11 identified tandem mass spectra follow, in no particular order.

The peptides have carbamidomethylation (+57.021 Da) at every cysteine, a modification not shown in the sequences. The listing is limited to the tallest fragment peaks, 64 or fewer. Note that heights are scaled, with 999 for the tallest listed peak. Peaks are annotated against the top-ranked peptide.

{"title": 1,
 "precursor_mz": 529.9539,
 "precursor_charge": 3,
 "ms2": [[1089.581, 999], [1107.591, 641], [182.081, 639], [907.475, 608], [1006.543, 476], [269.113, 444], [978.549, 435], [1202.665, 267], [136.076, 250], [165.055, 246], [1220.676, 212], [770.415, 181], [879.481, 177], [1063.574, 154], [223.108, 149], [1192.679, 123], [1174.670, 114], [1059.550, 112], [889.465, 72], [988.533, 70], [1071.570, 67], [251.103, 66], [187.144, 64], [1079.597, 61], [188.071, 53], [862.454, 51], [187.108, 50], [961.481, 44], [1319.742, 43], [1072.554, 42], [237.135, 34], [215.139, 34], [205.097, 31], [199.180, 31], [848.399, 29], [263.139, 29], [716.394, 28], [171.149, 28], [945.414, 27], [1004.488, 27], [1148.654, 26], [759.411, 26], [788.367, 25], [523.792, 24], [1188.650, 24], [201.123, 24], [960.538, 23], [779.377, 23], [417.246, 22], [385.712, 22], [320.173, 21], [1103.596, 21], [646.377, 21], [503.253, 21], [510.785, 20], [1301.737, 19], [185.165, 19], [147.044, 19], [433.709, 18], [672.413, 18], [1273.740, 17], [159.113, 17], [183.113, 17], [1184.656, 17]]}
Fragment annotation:
y1 +Y: 182.081
y2 +S: 269.113
b7: 770.415
b7++: 385.712
b8 +H: 907.475
b9 +V: 1006.543
b10 +T: 1107.591
b11 +I: 1220.676
b12 +V: 1319.742
y2-H2O: 251.103
b8-H2O: 889.465
b9-H2O: 988.533
b10-H2O: 1089.581
b11-H2O: 1202.665
b12-H2O: 1301.737
a8: 879.481
a9: 978.549
a10: 1079.597
a11: 1192.679
VS-CO internal: 159.113
VT-H2O internal: 183.113
VS internal: 187.108
TI-CO internal: 187.144
VT internal: 201.123
TI internal: 215.139
HV internal: 237.135
imm. Y: 136.076
Proposed peptide: KIERAGDHVTIVSY
Confidence: 0.99
Could also be: none
Precursor mass error: -1.1 ppm | Bond coverage: 7 of 13 | Measured neutral mass: 1586.840 Da | Residues whose order the peaks leave open: K1-D7

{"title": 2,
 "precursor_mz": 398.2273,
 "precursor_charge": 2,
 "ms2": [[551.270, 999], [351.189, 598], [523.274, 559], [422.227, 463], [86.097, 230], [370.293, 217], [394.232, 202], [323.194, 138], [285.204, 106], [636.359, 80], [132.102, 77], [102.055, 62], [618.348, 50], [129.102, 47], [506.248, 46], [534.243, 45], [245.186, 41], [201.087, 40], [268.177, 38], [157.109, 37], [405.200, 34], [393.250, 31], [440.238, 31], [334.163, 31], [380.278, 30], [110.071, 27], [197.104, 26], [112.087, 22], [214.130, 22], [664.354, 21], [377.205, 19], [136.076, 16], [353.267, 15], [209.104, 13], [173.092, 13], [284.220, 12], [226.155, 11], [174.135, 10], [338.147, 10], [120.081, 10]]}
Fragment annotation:
y1 +L: 132.102
y2 +I: 245.186
b2 +RG: 214.130
b3 +H: 351.189
b4 +A: 422.227
b5 +E: 551.270
b6 +I: 664.354
b2-NH3: 197.104
b3-NH3: 334.163
b4-NH3: 405.200
b5-NH3: 534.243
a3: 323.194
a4: 394.232
a5: 523.274
a6: 636.359
AE-CO internal: 173.092
AE internal: 201.087
HA internal: 209.104
HAE internal: 338.147
imm. L/I: 86.097
imm. E: 102.055
imm. H: 110.071
imm. R-NH3: 112.087
Proposed peptide: RGHAEIL
Confidence: 0.99
Could also be: none
Precursor mass error: +0.2 ppm | Bond coverage: 5 of 6 | Measured neutral mass: 794.440 Da | Residues whose order the peaks leave open: R1-G2

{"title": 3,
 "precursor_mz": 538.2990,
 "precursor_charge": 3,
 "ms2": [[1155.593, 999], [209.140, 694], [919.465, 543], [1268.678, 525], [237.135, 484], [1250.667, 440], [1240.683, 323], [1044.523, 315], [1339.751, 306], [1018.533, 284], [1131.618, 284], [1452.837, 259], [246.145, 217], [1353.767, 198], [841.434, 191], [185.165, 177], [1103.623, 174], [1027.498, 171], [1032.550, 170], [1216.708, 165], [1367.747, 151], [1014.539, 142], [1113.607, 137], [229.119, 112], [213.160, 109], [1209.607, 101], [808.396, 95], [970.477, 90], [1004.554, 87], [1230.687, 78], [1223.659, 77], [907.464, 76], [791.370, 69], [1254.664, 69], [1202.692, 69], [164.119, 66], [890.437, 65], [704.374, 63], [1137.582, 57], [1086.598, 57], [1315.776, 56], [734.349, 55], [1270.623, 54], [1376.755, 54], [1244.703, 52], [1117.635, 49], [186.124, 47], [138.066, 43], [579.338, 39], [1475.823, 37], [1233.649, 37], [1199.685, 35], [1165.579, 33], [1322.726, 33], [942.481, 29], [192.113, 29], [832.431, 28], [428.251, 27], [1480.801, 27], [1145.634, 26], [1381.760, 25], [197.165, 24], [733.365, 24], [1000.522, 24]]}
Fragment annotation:
y2 +LN: 246.145
y12: 1376.755
y13 +V: 1475.823
b2 +HV: 237.135
b5 +SVR: 579.338
b7 +FD: 841.434
b8 +E: 970.477
b9 +G: 1027.498
b10 +K: 1155.593
b11 +I: 1268.678
b12 +V: 1367.747
y2-NH3: 229.119
b10-H2O: 1137.582
b11-H2O: 1250.667
a2: 209.140
a8: 942.481
a11: 1240.683
a12: 1339.751
IV-CO internal: 185.165
GK internal: 186.124
IV internal: 213.160
EGKI internal: 428.251
Proposed peptide: HVSVRFDEGKIVLN
Confidence: 0.99
Could also be: none
Precursor mass error: +1.2 ppm | Bond coverage: 9 of 13 | Measured neutral mass: 1611.875 Da | Residues whose order the peaks leave open: S3-R5, F6-D7, L13-N14

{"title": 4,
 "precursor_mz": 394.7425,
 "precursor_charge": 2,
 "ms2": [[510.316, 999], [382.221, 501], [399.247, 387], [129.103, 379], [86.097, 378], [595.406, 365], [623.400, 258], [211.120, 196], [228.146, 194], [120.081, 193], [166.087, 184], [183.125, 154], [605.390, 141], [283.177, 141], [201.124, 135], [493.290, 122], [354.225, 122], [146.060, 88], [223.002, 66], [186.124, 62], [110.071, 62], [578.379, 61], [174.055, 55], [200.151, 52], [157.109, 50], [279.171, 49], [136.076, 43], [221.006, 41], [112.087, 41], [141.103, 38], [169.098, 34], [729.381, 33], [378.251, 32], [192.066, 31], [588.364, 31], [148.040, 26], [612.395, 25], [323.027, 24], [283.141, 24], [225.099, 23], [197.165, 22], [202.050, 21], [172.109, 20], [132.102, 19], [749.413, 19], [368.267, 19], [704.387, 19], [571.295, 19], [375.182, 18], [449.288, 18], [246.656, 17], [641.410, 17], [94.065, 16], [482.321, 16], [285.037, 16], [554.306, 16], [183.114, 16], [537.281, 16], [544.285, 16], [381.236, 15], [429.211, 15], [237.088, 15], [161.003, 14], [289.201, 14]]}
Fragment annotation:
y1 +F: 166.087
y2 +I: 279.171
b2 +RA: 228.146
b4 +PG: 382.221
b5 +K: 510.316
b6 +I: 623.400
b2-NH3: 211.120
b5-NH3: 493.290
b5-H2O++: 246.656
b6-H2O: 605.390
a2: 200.151
a4: 354.225
a5: 482.321
a6: 595.406
AP-CO internal: 141.103
AP internal: 169.098
GK internal: 186.124
PGK internal: 283.177
imm. L/I: 86.097
imm. R-NH3: 112.087
imm. F: 120.081
Proposed peptide: RAPGKIF
Confidence: 0.95
Could also be: none
Precursor mass error: -0.0 ppm | Bond coverage: 4 of 6 | Measured neutral mass: 787.470 Da | Residues whose order the peaks leave open: R1-A2, P3-G4

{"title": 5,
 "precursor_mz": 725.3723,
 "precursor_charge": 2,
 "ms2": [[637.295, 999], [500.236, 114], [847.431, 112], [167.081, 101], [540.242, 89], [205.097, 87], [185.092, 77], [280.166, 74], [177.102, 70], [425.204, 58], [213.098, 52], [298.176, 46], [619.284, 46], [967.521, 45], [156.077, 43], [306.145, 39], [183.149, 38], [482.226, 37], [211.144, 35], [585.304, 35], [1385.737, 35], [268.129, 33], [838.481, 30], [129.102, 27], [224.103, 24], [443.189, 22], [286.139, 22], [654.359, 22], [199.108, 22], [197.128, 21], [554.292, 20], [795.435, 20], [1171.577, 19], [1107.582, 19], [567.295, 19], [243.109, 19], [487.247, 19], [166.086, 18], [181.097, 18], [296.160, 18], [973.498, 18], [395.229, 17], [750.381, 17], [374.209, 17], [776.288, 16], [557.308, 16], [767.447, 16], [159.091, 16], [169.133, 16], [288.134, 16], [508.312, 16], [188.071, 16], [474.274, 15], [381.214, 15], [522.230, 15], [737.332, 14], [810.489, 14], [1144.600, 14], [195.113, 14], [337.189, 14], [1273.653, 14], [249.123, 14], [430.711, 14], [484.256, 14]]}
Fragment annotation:
y1 +H: 156.077
y2 +G: 213.098
y4 +TE: 443.189
y5 +P: 540.242
y6 +P: 637.295
y7 +I: 750.381
y8 +P: 847.431
y11 +PSL: 1144.600
b2 +GF: 205.097
b3 +T: 306.145
y5-H2O: 522.230
y6-H2O: 619.284
b3-H2O: 288.134
b6-H2O: 585.304
b8-H2O: 795.435
a2: 177.102
PS-H2O internal: 167.081
TP-H2O internal: 181.097
LP-CO internal: 183.149
PS internal: 185.092
PP internal: 195.113
TP internal: 199.108
LP internal: 211.144
FT internal: 249.123
TPS-H2O internal: 268.129
PSL-H2O internal: 280.166
TPS internal: 286.139
PPT internal: 296.160
PSL internal: 298.176
PSLP internal: 395.229
PPTE internal: 425.204
PPTEG internal: 482.226
PSLPI internal: 508.312
Proposed peptide: GFTPSLPIPPTEGH
Confidence: 0.99
Could also be: none
Precursor mass error: +0.0 ppm | Bond coverage: 9 of 13 | Measured neutral mass: 1448.730 Da | Residues whose order the peaks leave open: G1-F2, P4-L6, T11-E12

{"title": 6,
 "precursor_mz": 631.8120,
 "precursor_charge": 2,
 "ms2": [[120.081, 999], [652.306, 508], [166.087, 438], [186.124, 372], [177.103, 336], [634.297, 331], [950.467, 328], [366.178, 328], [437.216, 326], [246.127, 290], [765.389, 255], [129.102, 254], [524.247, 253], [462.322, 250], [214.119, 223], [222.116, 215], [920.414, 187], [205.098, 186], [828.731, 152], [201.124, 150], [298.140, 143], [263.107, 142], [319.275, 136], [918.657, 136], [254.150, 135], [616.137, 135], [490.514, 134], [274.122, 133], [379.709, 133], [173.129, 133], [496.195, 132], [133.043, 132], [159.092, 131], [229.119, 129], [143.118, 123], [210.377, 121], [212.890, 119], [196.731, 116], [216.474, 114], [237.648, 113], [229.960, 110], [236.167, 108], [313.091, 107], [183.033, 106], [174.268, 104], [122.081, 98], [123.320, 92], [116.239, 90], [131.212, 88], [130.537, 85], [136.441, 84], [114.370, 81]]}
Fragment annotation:
y1 +F: 166.087
b2 +DL: 229.119
b3 +H: 366.178
b4 +A: 437.216
b5 +S: 524.247
b6 +Q: 652.306
b7 +I: 765.389
b9 +QG: 950.467
b6-H2O: 634.297
a2: 201.124
imm. F: 120.081
Proposed peptide: DLHASQIQGFF
Confidence: 0.99
Could also be: none
Precursor mass error: +0.2 ppm | Bond coverage: 8 of 10 | Measured neutral mass: 1261.609 Da | Residues whose order the peaks leave open: D1-L2, Q8-G9

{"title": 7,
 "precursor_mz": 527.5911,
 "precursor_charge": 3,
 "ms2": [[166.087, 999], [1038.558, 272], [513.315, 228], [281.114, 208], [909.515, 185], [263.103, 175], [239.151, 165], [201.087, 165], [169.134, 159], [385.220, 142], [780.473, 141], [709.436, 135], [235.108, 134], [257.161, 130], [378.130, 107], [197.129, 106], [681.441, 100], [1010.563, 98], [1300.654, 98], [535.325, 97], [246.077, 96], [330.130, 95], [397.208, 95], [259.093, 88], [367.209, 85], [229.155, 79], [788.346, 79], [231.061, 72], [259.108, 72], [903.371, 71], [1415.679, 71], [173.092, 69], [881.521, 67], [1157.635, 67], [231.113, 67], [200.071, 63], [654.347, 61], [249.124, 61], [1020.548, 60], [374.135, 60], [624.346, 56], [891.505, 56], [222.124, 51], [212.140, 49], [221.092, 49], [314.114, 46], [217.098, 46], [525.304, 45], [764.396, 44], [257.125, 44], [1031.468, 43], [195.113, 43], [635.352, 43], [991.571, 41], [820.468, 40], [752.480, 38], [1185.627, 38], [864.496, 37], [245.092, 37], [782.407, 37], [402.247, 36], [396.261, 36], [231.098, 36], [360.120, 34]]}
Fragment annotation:
y1 +F: 166.087
y2 +D: 281.114
b2 +KQ: 257.161
b3 +Q: 385.220
b4 +K: 513.315
b6 +PV: 709.436
b7 +A: 780.473
b8 +E: 909.515
b9 +E: 1038.558
b10 +F: 1185.627
b11 +D: 1300.654
b12 +D: 1415.679
y2-H2O: 263.103
y3-H2O: 378.130
b2-H2O: 239.151
b3-H2O: 367.209
b8-H2O: 891.505
b9-H2O: 1020.548
a6: 681.441
a7: 752.480
a8: 881.521
a9: 1010.563
a10: 1157.635
PV-CO internal: 169.134
AE-CO internal: 173.092
PV internal: 197.129
AE internal: 201.087
DD internal: 231.061
EE-CO internal: 231.098
QQ internal: 257.125
EE internal: 259.093
AEE internal: 330.130
KPVA internal: 396.261
PVAE internal: 397.208
Proposed peptide: KQQKPVAEEFDDF
Confidence: 0.99
Could also be: none
Precursor mass error: -0.2 ppm | Bond coverage: 10 of 12 | Measured neutral mass: 1579.751 Da | Residues whose order the peaks leave open: K1-Q2, P5-V6

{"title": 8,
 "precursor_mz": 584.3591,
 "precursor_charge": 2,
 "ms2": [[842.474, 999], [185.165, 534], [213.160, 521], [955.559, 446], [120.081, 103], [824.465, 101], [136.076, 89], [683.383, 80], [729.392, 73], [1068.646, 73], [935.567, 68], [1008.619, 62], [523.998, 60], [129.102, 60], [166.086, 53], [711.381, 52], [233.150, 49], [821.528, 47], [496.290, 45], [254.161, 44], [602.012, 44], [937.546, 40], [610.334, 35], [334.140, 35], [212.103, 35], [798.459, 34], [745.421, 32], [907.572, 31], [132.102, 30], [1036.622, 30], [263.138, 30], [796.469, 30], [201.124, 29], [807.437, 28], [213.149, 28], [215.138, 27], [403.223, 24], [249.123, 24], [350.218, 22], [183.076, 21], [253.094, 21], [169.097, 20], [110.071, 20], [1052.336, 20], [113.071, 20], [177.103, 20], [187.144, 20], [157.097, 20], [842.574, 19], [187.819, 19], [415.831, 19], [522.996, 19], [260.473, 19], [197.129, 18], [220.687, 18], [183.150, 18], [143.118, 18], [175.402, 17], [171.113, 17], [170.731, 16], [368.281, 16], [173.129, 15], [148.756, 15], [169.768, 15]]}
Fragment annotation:
y1 +L: 132.102
y2 +T: 233.150
y6: 745.421
y7 +P: 842.474
y8 +I: 955.559
y9 +I: 1068.646
b2 +VI: 213.160
b7: 821.528
b8 +N: 935.567
b9 +T: 1036.622
y2-H2O: 215.138
y7-H2O: 824.465
y8-H2O: 937.546
a2: 185.165
a8: 907.572
a9: 1008.619
PR internal: 254.161
PRIE internal: 496.290
PRIEN internal: 610.334
PRIENT internal: 711.381
Proposed peptide: VIIPRIENTL
Confidence: 0.99
Could also be: none
Precursor mass error: +1.1 ppm | Bond coverage: 7 of 9 | Measured neutral mass: 1166.704 Da | Residues whose order the peaks leave open: R5-E7

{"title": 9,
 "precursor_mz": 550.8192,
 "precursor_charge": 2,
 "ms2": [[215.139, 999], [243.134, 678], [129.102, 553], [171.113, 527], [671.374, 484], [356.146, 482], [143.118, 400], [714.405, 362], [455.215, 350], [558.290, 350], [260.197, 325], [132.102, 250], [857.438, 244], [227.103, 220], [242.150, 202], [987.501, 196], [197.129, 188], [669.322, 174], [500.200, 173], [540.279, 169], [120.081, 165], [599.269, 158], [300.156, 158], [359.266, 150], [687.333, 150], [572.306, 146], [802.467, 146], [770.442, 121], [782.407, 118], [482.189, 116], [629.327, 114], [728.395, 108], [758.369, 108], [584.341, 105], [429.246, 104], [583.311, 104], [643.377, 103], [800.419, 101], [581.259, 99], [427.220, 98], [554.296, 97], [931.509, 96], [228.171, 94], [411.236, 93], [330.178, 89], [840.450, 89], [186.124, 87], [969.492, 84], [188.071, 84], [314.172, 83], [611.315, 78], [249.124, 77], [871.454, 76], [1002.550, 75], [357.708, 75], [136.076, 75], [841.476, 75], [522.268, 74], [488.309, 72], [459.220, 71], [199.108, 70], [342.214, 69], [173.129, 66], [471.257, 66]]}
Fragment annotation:
y1 +L: 132.102
b2 +IT: 215.139
b5 +NKD: 572.306
b6 +V: 671.374
b7 +V: 770.442
b8 +A: 841.476
y2-H2O: 242.150
y2-NH3: 243.134
y3-NH3: 314.172
b2-H2O: 197.129
b5-H2O: 554.296
a6: 643.377
TNKD internal: 459.220
Proposed peptide: ITNKDVVAQL
Confidence: 0.99
Could also be: none
Precursor mass error: +0.1 ppm | Bond coverage: 6 of 9 | Measured neutral mass: 1099.624 Da | Residues whose order the peaks leave open: I1-T2, N3-D5

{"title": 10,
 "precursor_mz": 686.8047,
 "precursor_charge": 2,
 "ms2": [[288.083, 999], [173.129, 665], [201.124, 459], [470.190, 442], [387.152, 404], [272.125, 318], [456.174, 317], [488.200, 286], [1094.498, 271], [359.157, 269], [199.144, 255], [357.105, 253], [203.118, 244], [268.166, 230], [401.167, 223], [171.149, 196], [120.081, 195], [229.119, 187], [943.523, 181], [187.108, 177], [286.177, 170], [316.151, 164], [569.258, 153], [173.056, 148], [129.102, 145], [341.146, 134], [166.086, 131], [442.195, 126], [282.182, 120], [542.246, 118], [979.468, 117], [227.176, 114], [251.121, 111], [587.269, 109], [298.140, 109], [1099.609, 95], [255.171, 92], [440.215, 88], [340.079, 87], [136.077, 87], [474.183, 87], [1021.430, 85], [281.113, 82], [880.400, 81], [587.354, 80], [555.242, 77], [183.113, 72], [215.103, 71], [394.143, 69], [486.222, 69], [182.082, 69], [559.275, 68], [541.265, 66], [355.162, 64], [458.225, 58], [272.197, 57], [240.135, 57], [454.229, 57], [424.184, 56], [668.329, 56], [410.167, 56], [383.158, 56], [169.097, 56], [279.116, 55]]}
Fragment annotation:
y1 +Y: 182.082
y7: 880.400
y8 +V: 979.468
y9 +D: 1094.498
b2 +FM: 279.116
b3 +D: 394.143
b8: 1021.430
b10-H2O++: 587.269
a2: 251.121
imm. F: 120.081
imm. Y: 136.077
Proposed peptide: FMDVCRPDIGY
Confidence: 0.85
Could also be: another sequence or form (0.15)
Precursor mass error: -0.2 ppm | Bond coverage: 5 of 10 | Measured neutral mass: 1371.595 Da | Residues whose order the peaks leave open: F1-M2, C5-D8, I9-G10

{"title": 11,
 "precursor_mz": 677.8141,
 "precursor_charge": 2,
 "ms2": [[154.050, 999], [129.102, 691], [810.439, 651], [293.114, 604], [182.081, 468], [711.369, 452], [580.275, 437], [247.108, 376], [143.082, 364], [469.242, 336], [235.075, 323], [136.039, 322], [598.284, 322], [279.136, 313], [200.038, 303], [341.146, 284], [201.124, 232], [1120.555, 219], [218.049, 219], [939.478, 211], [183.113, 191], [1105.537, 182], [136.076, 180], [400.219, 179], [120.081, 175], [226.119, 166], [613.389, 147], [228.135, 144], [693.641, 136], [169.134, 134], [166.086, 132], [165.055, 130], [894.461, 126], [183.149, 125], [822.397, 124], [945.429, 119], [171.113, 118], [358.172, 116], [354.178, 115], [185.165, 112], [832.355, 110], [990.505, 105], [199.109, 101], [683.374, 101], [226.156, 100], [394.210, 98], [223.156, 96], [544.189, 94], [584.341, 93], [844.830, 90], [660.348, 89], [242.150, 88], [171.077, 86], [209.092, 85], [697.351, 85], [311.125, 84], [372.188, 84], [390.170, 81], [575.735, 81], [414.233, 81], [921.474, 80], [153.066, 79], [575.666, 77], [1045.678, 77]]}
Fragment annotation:
y1 +Y: 182.081
y2 +E: 311.125
y7: 894.461
y9 +PE: 1120.555
b2 +SM(ox): 235.075
b7: 832.355
b8 +L: 945.429
y2-H2O: 293.114
b2-CH4SO: 171.077
imm. Y: 136.076
Proposed peptide: SM(ox)PENKELVEY
Confidence: 0.99
Could also be: none
Precursor mass error: +1.0 ppm | Bond coverage: 6 of 10 | Measured neutral mass: 1353.614 Da | Residues whose order the peaks leave open: S1-M2, P3-E4, N5-E7

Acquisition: Sample from Caenorhabditis elegans. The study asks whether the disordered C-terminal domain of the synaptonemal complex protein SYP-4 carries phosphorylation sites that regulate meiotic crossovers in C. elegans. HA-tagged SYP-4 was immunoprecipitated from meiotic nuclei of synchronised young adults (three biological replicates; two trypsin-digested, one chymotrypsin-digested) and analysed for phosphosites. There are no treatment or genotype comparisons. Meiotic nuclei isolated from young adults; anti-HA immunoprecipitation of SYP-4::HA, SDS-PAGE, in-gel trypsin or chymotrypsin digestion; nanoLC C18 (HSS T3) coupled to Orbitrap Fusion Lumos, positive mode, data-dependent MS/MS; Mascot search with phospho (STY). Peptides were produced with chymotrypsin as the protease.